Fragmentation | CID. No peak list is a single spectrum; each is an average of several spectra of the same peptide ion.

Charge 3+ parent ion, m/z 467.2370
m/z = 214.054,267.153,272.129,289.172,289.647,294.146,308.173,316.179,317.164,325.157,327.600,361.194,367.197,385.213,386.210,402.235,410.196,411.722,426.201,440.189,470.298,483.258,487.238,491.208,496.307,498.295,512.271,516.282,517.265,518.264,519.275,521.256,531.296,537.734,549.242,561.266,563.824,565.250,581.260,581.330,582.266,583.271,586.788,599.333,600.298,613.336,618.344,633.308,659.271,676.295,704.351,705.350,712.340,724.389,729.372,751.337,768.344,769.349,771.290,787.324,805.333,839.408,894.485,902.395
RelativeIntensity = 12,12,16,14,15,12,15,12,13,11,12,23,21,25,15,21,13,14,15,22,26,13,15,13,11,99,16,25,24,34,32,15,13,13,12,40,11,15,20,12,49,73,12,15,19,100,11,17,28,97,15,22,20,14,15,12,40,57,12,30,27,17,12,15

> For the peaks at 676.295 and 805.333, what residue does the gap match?
The spacing of 129.038 matches glutamate (E), whose residue mass is 129.043.

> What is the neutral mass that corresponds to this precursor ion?
Taking the proton mass 1.00728 off the m/z and then multiplying by 3 gives 1398.689 Da.

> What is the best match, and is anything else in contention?
RVELPEDAEWR
Confidence: secure, 99%
Other candidates: n/a

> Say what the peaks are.
272.129 [y4-H2O++]; 289.172 [b5-H2O++]; 361.194 [y2]; 385.213 [b3]; 470.298 [a4]; 498.295 [b4]; 561.266 [y4]; 659.271 [y5-NH3]; 676.295 [y5]; 724.389 [b6]; 787.324 [y6-H2O]; 805.333 [y6]; 839.408 [b7]; 902.395 [y7]

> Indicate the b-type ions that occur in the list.
b3, b4, b6 and b7.

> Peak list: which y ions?
y2, y4, y5, y6 and y7.

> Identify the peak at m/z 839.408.
m/z 839.408 = b7; the first 7 residues (RVELPED), charge 1+.